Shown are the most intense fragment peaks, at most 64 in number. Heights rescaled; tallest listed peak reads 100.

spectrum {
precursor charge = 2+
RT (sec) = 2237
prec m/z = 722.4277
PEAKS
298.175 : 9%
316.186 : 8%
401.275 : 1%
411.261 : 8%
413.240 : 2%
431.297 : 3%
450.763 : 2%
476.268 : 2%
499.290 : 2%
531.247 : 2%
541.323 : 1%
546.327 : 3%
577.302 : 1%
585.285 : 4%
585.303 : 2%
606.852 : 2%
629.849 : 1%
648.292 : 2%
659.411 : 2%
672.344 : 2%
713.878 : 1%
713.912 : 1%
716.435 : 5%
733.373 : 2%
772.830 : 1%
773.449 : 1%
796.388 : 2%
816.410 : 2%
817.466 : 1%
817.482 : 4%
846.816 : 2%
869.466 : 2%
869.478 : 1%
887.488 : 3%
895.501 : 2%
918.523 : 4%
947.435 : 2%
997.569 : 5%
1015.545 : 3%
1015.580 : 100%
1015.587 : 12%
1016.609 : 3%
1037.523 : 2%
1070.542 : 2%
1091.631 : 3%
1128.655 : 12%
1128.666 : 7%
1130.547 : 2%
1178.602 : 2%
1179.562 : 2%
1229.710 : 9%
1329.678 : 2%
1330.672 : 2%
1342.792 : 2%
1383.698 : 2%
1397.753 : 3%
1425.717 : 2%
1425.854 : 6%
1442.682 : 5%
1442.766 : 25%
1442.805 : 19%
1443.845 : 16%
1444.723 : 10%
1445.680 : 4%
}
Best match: TLTLPTTGIDVGKK (99%)
Modified residues: none; Elemental formula: C64H114N16O21; Intensity explained: 55%; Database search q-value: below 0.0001; Source protein: Uncharacterized protein (D1632_06705, A0A3M7L999)
Assigned peaks:
1015.58 y10
1443.85 precursor
1229.71 y12
298.18 b3-18
411.26 b4-18
316.19 b3
1128.67 y11
997.57 y10-18
716.44 y7
918.52 y9
817.48 y8
585.29 int(PTTGID)
431.30 y4
546.33 y5
1342.79 y13
606.85 y12-17^2+
450.76 y9-18^2+
659.41 y6
499.29 y10-18^2+
413.24 int(TLPT)
713.91 precursor-17^2+

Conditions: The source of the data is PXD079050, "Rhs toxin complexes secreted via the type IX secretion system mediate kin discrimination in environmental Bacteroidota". The material is from Chryseobacterium nematophagum. The sample was digested using trypsin. The experiment used timsTOF HT as its mass spectrometer.